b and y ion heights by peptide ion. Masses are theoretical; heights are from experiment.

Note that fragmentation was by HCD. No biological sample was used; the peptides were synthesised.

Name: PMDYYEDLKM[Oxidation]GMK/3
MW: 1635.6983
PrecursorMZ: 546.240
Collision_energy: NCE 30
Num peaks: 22
147.113 60 y1
229.101 51 b2
278.153 5 y2
335.175 14 y3
344.127 48 b3
362.198 79 y6++
419.712 7 y7++
482.210 35 y4
484.233 5 y8++
507.191 28 b4
565.765 42 y9++
610.305 30 y5
647.296 43 y10++
670.254 21 b5
704.810 100 y11++
723.389 16 y6
770.330 86 y12++
799.297 6 b6
838.416 37 y7
914.324 32 b7
967.459 34 y8
1130.522 24 y9

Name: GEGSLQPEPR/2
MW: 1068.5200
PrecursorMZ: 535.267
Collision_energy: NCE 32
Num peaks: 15
175.119 6 y1
187.071 19 b2
244.093 8 b3
272.172 24 y2
331.125 7 b4
401.214 3 y3
442.235 2 y8++
444.209 6 b5
498.267 100 y4
572.267 21 b6
626.326 27 y5
739.410 16 y6
798.363 3 b8
826.442 5 y7
883.463 21 y8

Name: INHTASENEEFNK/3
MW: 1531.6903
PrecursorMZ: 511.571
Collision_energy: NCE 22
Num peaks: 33
147.113 13 y1
228.134 4 b2
261.156 17 y2
269.137 6 y4++
269.143 6 b5++
312.659 8 b6++
333.658 6 y5++
365.193 5 b3
377.180 26 b7++
390.680 32 y6++
408.224 52 y3
434.201 35 b8++
455.201 4 y7++
466.241 6 b4
498.717 46 y8++
498.723 46 b9++
534.236 2 y9++
537.267 100 y4
537.278 100 b5
563.244 18 b10++
624.310 23 b6
636.778 3 b11++
653.289 4 y11++
666.309 54 y5
693.800 4 b12++
710.310 16 y12++
753.353 36 b7
780.352 58 y6
867.396 14 b8
909.395 6 y7
996.427 9 y8
996.438 9 b9
1125.481 3 b10

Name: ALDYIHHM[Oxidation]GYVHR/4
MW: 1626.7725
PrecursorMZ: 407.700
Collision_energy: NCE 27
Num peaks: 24
156.593 3 y2++
175.119 24 y1
185.128 24 b2
206.127 2 y3++
300.155 3 b3
312.178 24 y2
351.500 9 y8+++
389.194 19 y9+++
389.687 10 y6++
411.246 29 y3
443.549 35 y10+++
458.216 49 y7++
481.891 85 y11+++
519.586 18 y12+++
526.746 100 y8++
527.742 13 b9++
574.310 12 y4
583.288 76 y9++
631.331 33 y5
664.819 35 y10++
722.333 38 y11++
778.366 19 y6
915.425 23 y7
1052.484 2 y8

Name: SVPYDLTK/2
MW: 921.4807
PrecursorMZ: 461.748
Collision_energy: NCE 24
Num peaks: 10
147.113 1 y1
187.108 14 b2
248.160 1 y2
284.160 1 b3
361.245 1 y3
368.697 100 y6++
418.232 1 y7++
476.271 2 y4
639.335 4 y5
736.388 48 y6

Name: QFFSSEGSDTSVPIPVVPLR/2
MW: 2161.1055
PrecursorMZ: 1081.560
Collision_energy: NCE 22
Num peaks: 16
175.119 5 y1
288.203 1 y2
385.256 87 y3
423.203 1 b3
484.324 37 y4
510.235 1 b4
583.393 2 y5
680.445 100 y6
726.309 1 b6
793.529 1 y7
890.582 25 y8
1272.538 8 b12
1369.591 1 b13
1482.675 23 b14
1678.796 6 b16
1777.864 8 b17

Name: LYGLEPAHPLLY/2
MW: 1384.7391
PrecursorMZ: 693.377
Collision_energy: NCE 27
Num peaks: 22
182.081 11 y1
277.155 28 b2
295.165 7 y2
334.176 44 b3
405.729 1 y7++
441.229 1 b8++
447.260 7 b4
505.302 12 y4
546.298 7 b10++
576.303 8 b5
602.840 3 b11++
636.835 3 y11++
642.361 6 y5
810.451 67 y7
881.452 5 b8
939.493 32 y8
978.504 2 b9
1052.578 12 y9
1091.588 11 b10
1109.599 100 y10
1204.672 4 b11
1272.662 10 y11

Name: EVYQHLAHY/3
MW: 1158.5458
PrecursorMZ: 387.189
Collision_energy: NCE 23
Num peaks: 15
182.081 4 y1
229.118 1 b2
252.134 1 y4++
319.140 2 y2
320.664 8 y5++
384.693 14 y6++
385.695 1 b6++
390.177 4 y3
466.225 100 y7++
489.743 1 b8++
503.261 4 y4
515.759 4 y8++
640.320 14 y5
768.379 1 y6
841.420 1 b7

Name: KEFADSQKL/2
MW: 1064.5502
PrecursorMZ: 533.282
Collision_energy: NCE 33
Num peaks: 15
132.102 16 y1
258.145 25 b2
260.197 87 y2
388.255 4 y3
405.213 22 b3
475.287 33 y4
476.250 22 b4
590.314 23 y5
591.277 53 b5
661.352 31 y6
678.309 31 b6
806.368 89 b7
808.420 100 y7
934.463 21 b8
937.463 82 y8

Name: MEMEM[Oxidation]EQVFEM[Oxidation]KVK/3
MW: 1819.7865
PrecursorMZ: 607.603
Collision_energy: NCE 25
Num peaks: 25
147.113 6 y1
246.181 2 y2
261.090 47 b2
261.159 1 y4++
374.276 1 y3
392.131 3 b3
399.215 4 y6++
448.749 2 y7++
512.778 1 y8++
521.173 2 b4
521.312 4 y4
577.300 2 y9++
650.354 8 y5
650.817 11 y10++
668.209 2 b5
715.339 18 y11++
780.859 100 y12++
797.251 2 b6
797.423 17 y6
845.380 50 y13++
896.491 8 y7
925.310 4 b7
1024.378 1 b8
1024.550 2 y8
1153.592 2 y9

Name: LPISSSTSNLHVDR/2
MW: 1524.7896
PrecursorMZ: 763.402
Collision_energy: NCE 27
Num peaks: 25
175.119 14 y1
211.144 38 b2
290.146 8 y2
324.228 12 b3
389.214 10 y3
411.260 8 b4
498.292 3 b5
526.273 17 y4
558.276 3 y10++
585.324 4 b6
601.792 18 y11++
658.334 15 y12++
706.860 100 y13++
753.400 6 y6
840.432 14 y7
887.447 4 b9
941.480 18 y8
1000.531 4 b10
1028.512 22 y9
1115.544 26 y10
1137.590 4 b11
1202.576 58 y11
1236.658 3 b12
1315.660 23 y12
1351.685 4 b13

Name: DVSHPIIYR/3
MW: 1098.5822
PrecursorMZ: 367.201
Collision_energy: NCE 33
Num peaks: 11
175.119 19 y1
215.103 2 b2
331.205 3 y5++
338.182 13 y2
399.735 2 y6++
439.194 1 b4
443.251 2 y7++
451.266 16 y3
564.350 9 y4
661.403 100 y5
798.462 1 y6

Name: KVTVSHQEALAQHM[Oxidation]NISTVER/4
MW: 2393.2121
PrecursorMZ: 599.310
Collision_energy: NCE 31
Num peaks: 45
175.119 35 y1
228.171 9 b2
304.162 5 y2
326.692 4 b6++
390.722 15 b7++
403.230 5 y3
455.243 16 b8++
477.256 10 b13+++
483.240 6 y8++
490.762 13 b9++
495.921 3 y13+++
504.278 14 y4
515.319 4 b5
526.268 11 b14+++
547.304 7 b10++
551.769 26 y9++
564.283 8 b15+++
581.621 2 y15+++
582.822 7 b11++
591.310 81 y5
601.977 3 b16+++
615.798 2 y10++
627.307 10 y16+++
646.852 11 b12++
651.317 19 y11++
652.378 15 b6
656.318 20 y17+++
689.341 10 y18+++
704.394 19 y6
707.859 12 y12++
715.381 6 b13++
723.024 100 y19+++
743.378 21 y13++
756.046 31 y20+++
788.899 3 b14++
807.899 18 y14++
818.437 46 y7
845.920 4 b15++
871.928 10 y15++
902.462 10 b16++
940.458 3 y16++
965.472 16 y8
983.974 7 y17++
1102.531 5 y9
1164.637 5 b11